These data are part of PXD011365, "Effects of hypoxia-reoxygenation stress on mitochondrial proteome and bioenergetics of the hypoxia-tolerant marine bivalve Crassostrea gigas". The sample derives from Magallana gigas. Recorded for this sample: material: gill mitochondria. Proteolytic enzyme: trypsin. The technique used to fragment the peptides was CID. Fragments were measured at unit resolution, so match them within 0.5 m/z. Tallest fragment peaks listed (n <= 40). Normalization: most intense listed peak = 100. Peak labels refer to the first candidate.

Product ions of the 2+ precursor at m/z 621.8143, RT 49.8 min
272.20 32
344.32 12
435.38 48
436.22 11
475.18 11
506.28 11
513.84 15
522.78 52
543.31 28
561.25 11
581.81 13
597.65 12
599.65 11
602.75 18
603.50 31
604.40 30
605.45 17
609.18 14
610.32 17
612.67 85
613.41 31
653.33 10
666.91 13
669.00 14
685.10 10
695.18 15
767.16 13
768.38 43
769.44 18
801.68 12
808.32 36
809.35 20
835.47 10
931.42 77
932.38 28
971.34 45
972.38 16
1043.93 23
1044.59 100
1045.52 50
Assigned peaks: y2 at 272.20, y3 at 435.38, y3 13C at 436.22, b4 at 475.18, y8++ at 522.78, precursor-H2O++ at 612.67, y5 at 653.33, y6 at 768.38, y6 13C at 769.44, b7 at 808.32, b7 13C at 809.35, y7 at 931.42, y7 13C at 932.38, b8 at 971.34, b8 13C at 972.38, y8 at 1044.59, y8 13C at 1045.52
Putative peptide: VVIYDSMYPR, 99%
Modifications: none
Calculated mass: 1241.6114 Da
Error: +2.1 ppm
Intensity explained: 64%
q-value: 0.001
Precursor neutral mass: 1241.614 Da
Order not shown by the fragments: S6-M7, P9-R10